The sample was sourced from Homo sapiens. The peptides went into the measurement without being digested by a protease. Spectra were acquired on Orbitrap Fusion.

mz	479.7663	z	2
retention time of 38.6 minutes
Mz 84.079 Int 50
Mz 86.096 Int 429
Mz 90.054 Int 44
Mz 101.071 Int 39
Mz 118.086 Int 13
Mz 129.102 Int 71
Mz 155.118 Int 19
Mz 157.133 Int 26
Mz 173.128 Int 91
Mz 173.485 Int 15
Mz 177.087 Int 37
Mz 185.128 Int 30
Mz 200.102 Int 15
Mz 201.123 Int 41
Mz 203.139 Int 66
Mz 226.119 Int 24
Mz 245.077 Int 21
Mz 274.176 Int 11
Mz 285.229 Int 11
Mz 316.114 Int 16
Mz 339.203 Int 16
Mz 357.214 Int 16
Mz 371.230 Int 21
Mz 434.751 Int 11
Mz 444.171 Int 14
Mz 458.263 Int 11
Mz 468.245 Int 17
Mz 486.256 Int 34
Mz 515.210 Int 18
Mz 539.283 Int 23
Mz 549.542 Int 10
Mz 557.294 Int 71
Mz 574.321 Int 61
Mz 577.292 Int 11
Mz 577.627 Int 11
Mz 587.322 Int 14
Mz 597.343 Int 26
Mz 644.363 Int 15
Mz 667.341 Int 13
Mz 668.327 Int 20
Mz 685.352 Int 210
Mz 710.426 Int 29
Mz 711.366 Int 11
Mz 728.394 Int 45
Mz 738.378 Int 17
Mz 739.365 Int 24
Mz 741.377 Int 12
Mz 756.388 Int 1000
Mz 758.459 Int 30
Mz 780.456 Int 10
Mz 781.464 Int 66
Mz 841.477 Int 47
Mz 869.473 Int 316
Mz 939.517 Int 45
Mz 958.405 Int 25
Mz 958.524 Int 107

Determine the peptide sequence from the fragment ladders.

The precursor m/z of 479.7663 at charge 2+ translates to a neutral mass of 957.518 Da.

y ladder from the C-terminus, baseline water + proton = 19.018:
y1 90.054: +71.036 = A
y2 203.139: +113.085 = L/I
y3 274.176: +71.037 = A
From the last y ion up to MH+: 684.35 = a stretch of undetermined residues

b ladder, starting at 1.007 for a proton, read from the N-terminus:
b(n) 357.214: +356.207 = a stretch of undetermined residues
b(n) 486.256: +129.042 = E
b(n) 557.294: +71.038 = A
b(n) 685.352: +128.058 = Q
b(n) 756.388: +71.036 = A
b(n) 869.473: +113.085 = L/I
Remainder from the last b ion to MH+ minus water: 71.04 = A

These singly charged ions give only part of the sequence: [gap 356.207]EAQALA. L stands for leucine or isoleucine, which have the same mass.

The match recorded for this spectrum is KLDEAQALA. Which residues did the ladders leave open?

KLD accounts for the 356.207 gap (calc. 356.206).
Calculated mass 957.513 Da; observed 957.518 Da.

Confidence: confident, 99%
Annotation: imm. L/I at 86.10 | y(1) at 90.05 | imm. Q at 101.07 | y(2)-H2O at 185.13 | int(AQ) at 200.10 | y(2) at 203.14 | int(DE) at 245.08 | y(3) at 274.18 | int(DEA) at 316.11 | b(3)-H2O at 339.20 | b(3) at 357.21 | int(DEAQ) at 444.17 | a(4) at 458.26 | b(4)-H2O at 468.25 | b(4) at 486.26 | b(5)-H2O at 539.28 | b(5) at 557.29 | b(6)-H2O at 667.34 | b(6)-NH3 at 668.33 | b(6) at 685.35 | a(7) at 728.39 | b(7)-H2O at 738.38 | b(7)-NH3 at 739.37 | b(7) at 756.39 | a(8) at 841.48 | b(8) at 869.47 | prec at 958.52